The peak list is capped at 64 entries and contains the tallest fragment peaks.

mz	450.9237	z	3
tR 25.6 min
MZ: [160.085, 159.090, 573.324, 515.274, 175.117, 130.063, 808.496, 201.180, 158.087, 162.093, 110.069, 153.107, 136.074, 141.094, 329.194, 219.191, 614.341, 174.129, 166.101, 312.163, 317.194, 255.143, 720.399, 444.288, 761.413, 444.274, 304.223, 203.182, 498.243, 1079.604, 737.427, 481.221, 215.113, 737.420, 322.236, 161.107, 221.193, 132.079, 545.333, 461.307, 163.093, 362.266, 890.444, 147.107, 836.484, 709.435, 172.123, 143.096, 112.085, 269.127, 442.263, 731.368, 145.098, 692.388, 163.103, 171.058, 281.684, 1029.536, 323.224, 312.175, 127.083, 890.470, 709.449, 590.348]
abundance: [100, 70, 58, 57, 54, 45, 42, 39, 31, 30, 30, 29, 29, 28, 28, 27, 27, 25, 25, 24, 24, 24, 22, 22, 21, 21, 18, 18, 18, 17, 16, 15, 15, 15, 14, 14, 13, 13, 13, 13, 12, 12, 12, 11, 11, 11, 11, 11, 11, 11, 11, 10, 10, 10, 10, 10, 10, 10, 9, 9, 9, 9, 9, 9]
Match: (+304.21)-REFVWGPR 0.99
PTMs: an iTRAQ 8-plex tag on the N-terminus
Precursor mass error: -1.4 ppm
Explained intensity: 39%
Source protein: Opioid growth factor receptor (Ogfr, Q99PG2)
Residues: 272-279
Protein's organism: Mus musculus
Stretches of unproven order: none
Marked peaks: imm. R-NH3 at 112.085, imm. W at 159.090, y1 at 175.117, y2-NH3 at 255.143, y3-NH3 at 312.163, y3 at 329.194, b1 at 461.307, y4-NH3 at 498.243, y4 at 515.274, b2-NH3 at 573.324, b2 at 590.348, y5 at 614.341, a3 at 709.435, b3-NH3 at 720.399, b3 at 737.427, y6 at 761.413, a4 at 808.496, b4 at 836.484, y7 at 890.444, b6 at 1079.604

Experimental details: Sample source (organism): Mus musculus. Digestion: trypsin. MS instrument: TripleTOF 5600.